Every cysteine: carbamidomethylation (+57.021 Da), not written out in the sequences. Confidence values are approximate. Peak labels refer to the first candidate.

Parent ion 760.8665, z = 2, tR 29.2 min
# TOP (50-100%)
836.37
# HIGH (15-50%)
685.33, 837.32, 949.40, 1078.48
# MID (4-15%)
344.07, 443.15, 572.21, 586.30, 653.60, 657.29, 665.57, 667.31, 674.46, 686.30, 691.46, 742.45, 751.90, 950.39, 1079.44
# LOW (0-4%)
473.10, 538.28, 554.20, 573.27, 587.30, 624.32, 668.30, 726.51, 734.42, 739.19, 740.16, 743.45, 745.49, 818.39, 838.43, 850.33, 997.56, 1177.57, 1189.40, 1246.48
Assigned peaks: y6 624.32, y7 +D 739.19, y8 +P 836.37, y9 +L 949.40, y10 +E 1078.48, y11 +V 1177.57, b3 +VDE 344.07, b4 +V 443.15, b5 +E 572.21, b6 +L 685.33, y8-H2O 818.39, b5-H2O 554.20, b6-H2O 667.31, a6 657.29, p-H2O²⁺ 751.90, b5+i 573.27, b6+i 686.30, y8+i 837.32, y9+i 950.39, y10+i 1079.44
ID: VDEVELPDGGTSFR (firm, 99%)
Modified residues: none
Calculated mass: 1519.7155 Da
Matched intensity: 80%
Cleavages seen: 6 of 13
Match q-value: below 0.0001
Measured neutral mass: 1519.718 Da
Stretches of unproven order: V1-E3, G9-R14

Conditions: The sample was taken from Eubacterium limosum. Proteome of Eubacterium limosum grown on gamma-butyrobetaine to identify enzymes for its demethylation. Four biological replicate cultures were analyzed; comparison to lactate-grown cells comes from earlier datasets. Conditions of this sample: strain: ATCC 8486; genome: CP019962.1; material: cells; treatment: gamma-butyrobetaine as growth substrate; dose: 50 mM; medium: defined anaerobic low salt medium. Digestion of the proteins employed trypsin. The measurements were made on Orbitrap Fusion. The fragment scans are low resolution (about ±0.5 m/z).